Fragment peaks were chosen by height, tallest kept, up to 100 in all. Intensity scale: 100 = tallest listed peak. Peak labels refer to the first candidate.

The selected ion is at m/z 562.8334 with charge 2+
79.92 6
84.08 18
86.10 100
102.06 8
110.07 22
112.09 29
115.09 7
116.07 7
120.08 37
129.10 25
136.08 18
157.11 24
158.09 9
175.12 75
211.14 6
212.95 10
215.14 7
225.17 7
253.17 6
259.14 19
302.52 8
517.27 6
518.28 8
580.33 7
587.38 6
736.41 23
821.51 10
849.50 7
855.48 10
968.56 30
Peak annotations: 175.12 -> y1 +R | 855.48 -> y7 | 968.56 -> y8 +L | 580.33 -> b4 | 736.41 -> b6 +VG | 849.50 -> b7 +I | 157.11 -> y1-18 | 158.09 -> y1-17 | 259.14 -> y2-17 | 253.17 -> b2-17 | 821.51 -> a7 | 215.14 -> internal IT | 86.10 -> Imm-L/I | 112.09 -> Imm-R-17 | 120.08 -> Imm-F | 136.08 -> Imm-Y
Potential peptides:
1. RLFYVGITR 99%
Precursor error: +1.8 ppm | Explained intensity: 74% | Bonds covered: 6 of 8 | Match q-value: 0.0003 | Observed mass: 1123.652 Da

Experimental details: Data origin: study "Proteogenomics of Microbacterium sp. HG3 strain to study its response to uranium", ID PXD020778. Origin (species): Microbacterium sp. Experimental condition: strain: HG3. Digestion protease: trypsin. Data acquired on Q Exactive HF.